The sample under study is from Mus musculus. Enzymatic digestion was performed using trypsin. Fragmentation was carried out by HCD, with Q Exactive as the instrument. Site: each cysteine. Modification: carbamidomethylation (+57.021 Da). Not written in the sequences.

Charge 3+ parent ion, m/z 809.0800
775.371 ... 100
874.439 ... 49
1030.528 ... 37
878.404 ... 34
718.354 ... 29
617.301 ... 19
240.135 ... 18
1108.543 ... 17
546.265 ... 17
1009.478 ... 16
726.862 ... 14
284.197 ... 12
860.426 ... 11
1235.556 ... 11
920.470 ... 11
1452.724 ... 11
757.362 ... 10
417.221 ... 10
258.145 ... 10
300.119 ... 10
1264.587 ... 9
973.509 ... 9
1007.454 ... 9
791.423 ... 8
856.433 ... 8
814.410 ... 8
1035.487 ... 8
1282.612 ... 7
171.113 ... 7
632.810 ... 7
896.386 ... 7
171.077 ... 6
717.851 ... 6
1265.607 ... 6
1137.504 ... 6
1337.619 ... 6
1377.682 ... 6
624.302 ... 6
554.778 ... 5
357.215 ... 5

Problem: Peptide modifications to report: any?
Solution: None.

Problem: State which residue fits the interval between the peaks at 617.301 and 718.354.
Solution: Delta = 101.053; match: threonine (T) (residue mass 101.048).

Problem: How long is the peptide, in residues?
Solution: Residues: 23.

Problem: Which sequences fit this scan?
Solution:
1. STEPCAHLLVSSIGVVGTAEQNR	99%

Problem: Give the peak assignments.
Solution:
* 171.077 = b2-H2O
* 171.113 = int. IG
* 240.135 = int. SIG-H2O
* 258.145 = int. SIG
* 300.119 = b3-H2O
* 357.215 = int. SIGV
* 417.221 = y3
* 546.265 = y4
* 554.778 = b10^2+
* 617.301 = y5
* 632.810 = b12-H2O^2+
* 717.851 = b14-H2O^2+
* 718.354 = y6
* 726.862 = b14^2+
* 757.362 = y7-H2O
* 775.371 = y7
* 856.433 = y8-H2O
* 874.439 = y8
* 973.509 = y9
* 1009.478 = b9
* 1030.528 = y10
* 1108.543 = b10
* 1282.612 = b12
* 1377.682 = b13-H2O
* 1452.724 = b14

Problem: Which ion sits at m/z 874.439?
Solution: At m/z 874.439 the ion is y8, which denotes the last 8 residues (VGTAEQNR), charge 1+.

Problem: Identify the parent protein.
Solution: D-dopachrome decarboxylase (Ddt, O35215), residues 53 to 75 (shared; other genes: 1).

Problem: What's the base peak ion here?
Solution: The m/z 775.371 peak is y7, meaning the last 7 residues (GTAEQNR), charge 1+.

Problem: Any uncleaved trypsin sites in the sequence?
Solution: Missed cleavages: none.